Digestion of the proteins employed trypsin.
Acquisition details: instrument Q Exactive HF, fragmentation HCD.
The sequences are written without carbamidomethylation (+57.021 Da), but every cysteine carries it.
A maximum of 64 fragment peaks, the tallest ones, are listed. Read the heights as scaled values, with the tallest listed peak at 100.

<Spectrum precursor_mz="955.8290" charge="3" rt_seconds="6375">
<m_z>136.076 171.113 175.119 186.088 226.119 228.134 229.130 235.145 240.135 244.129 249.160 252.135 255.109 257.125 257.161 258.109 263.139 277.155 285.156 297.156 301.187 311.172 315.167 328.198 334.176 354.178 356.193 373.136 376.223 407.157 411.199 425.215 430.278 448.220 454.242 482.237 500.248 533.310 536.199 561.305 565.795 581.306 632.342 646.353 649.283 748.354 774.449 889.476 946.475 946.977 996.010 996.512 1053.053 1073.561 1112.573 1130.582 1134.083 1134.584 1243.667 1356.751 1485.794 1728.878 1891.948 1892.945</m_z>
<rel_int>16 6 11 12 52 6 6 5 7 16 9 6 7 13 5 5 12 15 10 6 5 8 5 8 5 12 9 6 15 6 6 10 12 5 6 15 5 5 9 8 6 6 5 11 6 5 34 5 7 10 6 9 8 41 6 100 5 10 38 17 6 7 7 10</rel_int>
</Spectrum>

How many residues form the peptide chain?
28 residues long.

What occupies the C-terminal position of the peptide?
Arginine, i.e. R.

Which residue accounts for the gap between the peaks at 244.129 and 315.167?
Taking the difference yields 71.038, in agreement with alanine (A), residue mass 71.037.

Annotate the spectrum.
y1 175.119; y4 430.278; y6 646.353; y7 774.449; y8 889.476; y10 1073.561; y11 1130.582; y11 2+ 565.795; y12 1243.667; y13 1356.751; y14 1485.794; y16 1728.878; y17 1891.948; y17 2+ 946.475; y18 2+ 996.010; y20 2+ 1134.083; b3 244.129; b4 315.167; b7 500.248; y11-H2O 1112.573; b3-H2O 226.119; b4-H2O 297.156; b5-H2O 354.178; b6-H2O 411.199; b7-H2O 482.237; b8-H2O 581.306; internal VA 171.113; internal AGG 186.088; internal VAG 228.134; internal VY-CO 235.145; internal YL-CO 249.160; internal AGGA 257.125; internal QE 258.109; internal VY 263.139; internal YL 277.155; internal VAGG 285.156; internal AVY 334.176; internal DQE 373.136; internal VYL 376.223; internal YDQ 407.157; internal YDQE 536.199; Y immonium 136.076; y17 2+ isotope 946.977; y18 2+ isotope 996.512; y20 2+ isotope 1134.584; y17 isotope 1892.945

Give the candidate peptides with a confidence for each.
GSVAGGAVYLVYDQELLGPSDKSEAALR (0.99)